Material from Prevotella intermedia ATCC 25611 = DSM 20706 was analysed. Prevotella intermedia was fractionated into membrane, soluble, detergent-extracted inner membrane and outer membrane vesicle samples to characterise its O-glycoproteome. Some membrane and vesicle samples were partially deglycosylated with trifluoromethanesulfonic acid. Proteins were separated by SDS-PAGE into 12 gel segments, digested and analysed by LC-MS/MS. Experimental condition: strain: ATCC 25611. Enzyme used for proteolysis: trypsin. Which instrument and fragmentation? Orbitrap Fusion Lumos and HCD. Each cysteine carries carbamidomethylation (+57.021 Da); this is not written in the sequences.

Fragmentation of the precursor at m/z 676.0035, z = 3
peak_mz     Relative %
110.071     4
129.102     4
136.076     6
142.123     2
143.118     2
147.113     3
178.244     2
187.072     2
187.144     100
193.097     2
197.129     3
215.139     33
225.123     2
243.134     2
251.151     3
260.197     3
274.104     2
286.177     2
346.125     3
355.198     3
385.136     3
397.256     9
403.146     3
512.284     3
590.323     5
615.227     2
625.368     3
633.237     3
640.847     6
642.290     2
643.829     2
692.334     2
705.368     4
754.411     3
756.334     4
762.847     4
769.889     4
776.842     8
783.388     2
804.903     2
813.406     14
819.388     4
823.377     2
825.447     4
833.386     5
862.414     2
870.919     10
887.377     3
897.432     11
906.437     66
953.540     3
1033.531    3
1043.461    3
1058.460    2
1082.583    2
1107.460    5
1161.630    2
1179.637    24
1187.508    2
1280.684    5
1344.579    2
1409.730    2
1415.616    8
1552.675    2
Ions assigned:
mz,ion
110.07,H immonium
129.10,y1-H2O
147.11,y1
187.07,AD internal
187.14,a2
197.13,b2-H2O
215.14,b2
251.15,HL internal
260.20,y2
274.10,ADS internal
286.18,b3
346.13,SEE internal
355.20,PEK internal
397.26,y3
403.15,ADSE internal
512.28,y4
590.32,y10^2
625.37,y5
640.85,y11^2
705.37,y12^2
754.41,y6
769.89,y13^2
813.41,y14^2
825.45,y7
870.92,y15^2
897.43,y16-H2O^2
906.44,y16^2
953.54,y8
1082.58,y9
1161.63,y10-H2O
1179.64,y10
1280.68,y11
1409.73,y12
Best match: TIADSEETPEKAEIDHLK
Probability: 99%
Mods: none
Formula: C86H140N22O34
Monoisotopic mass: 2024.9902 Da
Intensity explained: 78%
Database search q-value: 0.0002
Neutral mass: 2024.989 Da
Order taken from the database: T1-I2
Apparently also in the isolation window: EIGYMNGM(+15.99)YQK, 2+, precursor 675.30. Ions: b2 243.13, y5 642.29, y6 756.33, y7 887.38, y9 1107.46